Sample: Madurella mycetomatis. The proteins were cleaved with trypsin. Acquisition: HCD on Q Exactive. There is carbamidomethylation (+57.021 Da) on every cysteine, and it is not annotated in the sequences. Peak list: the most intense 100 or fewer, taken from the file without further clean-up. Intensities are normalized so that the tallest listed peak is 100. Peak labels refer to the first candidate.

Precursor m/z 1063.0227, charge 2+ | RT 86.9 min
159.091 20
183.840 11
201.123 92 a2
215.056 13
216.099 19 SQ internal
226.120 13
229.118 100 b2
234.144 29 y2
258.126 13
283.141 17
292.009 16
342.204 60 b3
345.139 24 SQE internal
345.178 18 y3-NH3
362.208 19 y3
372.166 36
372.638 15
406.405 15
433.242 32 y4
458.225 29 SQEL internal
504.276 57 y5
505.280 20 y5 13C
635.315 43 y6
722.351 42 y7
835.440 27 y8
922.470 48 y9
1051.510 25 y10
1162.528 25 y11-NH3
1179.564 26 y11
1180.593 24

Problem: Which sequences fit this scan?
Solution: DIIFSQELQESLSMAAQSK - 0.99

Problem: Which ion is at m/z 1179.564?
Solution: What appears at m/z 1179.564 is y11, namely the last 11 residues (QESLSMAAQSK), charge 1+.

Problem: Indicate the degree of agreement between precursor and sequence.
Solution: With a calculated m/z of 1063.0277, the error comes to -4.7 ppm.

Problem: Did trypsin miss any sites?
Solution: No, none.